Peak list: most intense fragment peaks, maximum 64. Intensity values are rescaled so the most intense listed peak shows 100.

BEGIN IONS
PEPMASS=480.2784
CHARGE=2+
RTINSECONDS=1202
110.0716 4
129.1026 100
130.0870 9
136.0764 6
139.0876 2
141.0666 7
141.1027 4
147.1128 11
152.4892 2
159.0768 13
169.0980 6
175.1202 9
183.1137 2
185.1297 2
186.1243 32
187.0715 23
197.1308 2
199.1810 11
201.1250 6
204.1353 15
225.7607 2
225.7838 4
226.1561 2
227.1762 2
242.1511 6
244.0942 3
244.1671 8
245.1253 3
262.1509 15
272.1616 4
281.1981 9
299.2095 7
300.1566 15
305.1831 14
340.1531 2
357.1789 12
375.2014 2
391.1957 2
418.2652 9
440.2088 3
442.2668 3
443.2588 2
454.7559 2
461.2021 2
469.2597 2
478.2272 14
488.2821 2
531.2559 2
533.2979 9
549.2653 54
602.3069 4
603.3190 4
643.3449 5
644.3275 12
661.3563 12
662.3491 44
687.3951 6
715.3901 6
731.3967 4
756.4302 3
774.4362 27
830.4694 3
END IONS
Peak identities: y1 +K (147.1128), y2 +G (204.1353), y3 +T (305.1831), y4 +L (418.2652), y5 +D (533.2979), y6 +Q (661.3563), y7 +L (774.4362), b2 +GK (186.1243), b3 +L (299.2095), b7 (756.4302), y1-H2O (129.1026), y1-NH3 (130.0870), y4-NH3²⁺ (201.1250), y6-H2O (643.3449), y6-NH3 (644.3275), y8-NH3²⁺ (443.2588), b2-NH3 (169.0980), b3-H2O (281.1981), LTG internal (272.1616), LQD internal (357.1789)
Potential peptides: {"GKLQDLTGK": 0.99}
Elemental formula: C41H74N12O14
Bonds covered: 7 of 8
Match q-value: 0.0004
Precursor neutral mass: 958.542 Da
Residues whose order the peaks leave open: G1-K2
Probably co-isolated: GEIIASESR (2+), giving y1 (175.1202), b2 (187.0715), y2 (262.1509), b3 (300.1566), y3 (391.1957), y4 (478.2272), y5 (549.2653), y6 (662.3491)

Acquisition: Enzyme used for proteolysis: trypsin. Ions fragmented via HCD.